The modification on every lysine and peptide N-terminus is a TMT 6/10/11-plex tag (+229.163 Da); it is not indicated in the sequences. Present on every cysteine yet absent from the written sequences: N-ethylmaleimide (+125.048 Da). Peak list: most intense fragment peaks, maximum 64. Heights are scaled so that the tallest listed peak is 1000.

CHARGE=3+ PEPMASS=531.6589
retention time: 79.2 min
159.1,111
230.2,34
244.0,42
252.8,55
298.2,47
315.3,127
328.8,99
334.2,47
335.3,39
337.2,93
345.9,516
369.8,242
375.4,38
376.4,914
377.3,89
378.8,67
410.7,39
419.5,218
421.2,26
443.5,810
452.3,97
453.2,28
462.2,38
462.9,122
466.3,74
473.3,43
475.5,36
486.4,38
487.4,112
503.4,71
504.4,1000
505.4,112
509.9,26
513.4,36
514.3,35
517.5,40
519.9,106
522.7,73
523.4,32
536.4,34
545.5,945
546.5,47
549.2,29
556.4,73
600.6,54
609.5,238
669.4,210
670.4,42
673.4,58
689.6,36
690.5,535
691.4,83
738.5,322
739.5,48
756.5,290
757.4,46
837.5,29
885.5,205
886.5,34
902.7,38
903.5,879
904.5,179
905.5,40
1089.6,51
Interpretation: AIAALSFWQK, very high, 99%
Mods: only the fixed ones; Formula: C71[13C]8H123N15[15N]2O17; Error: +3.6 ppm; Backbone bonds with an ion: 6 of 9; Source protein: TraB domain-containing protein (Trabd, Q99JY4); Residues the ladder does not order: A1-A4
Labelled peaks: 159.1 (W immonium) | 252.8 (y2++) | 345.9 (y3++) | 369.8 (b6-H2O++) | 376.4 (y1+) | 377.3 (y1+ iso1) | 378.8 (b6++) | 419.5 (y4++) | 443.5 (b7-H2O++) | 452.3 (b7++) | 462.9 (y5++) | 486.4 (y2-H2O+) | 487.4 (y2-NH3+) | 504.4 (y2+) | 505.4 (y2+ iso1) | 536.4 (b8-H2O++) | 545.5 (b8++) | 556.4 (b4+) | 609.5 (b9++) | 669.4 (b5+) | 670.4 (b5+ iso1) | 673.4 (y3-NH3+) | 690.5 (y3+) | 691.4 (y3+ iso1) | 738.5 (b6-H2O+) | 739.5 (b6-H2O+ iso1) | 756.5 (b6+) | 757.4 (b6+ iso1) | 837.5 (y4+) | 885.5 (b7-H2O+) | 886.5 (b7-H2O+ iso1) | 903.5 (b7+) | 904.5 (b7+ iso1) | 1089.6 (b8+)

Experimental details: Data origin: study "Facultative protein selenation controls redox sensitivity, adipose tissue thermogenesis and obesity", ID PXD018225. The sample analysed here came from Mus musculus. enzyme=trypsin. Fragmentation was carried out by CID, with LTQ Orbitrap Velos as the instrument. Expect fragment mass errors of up to 0.5 m/z.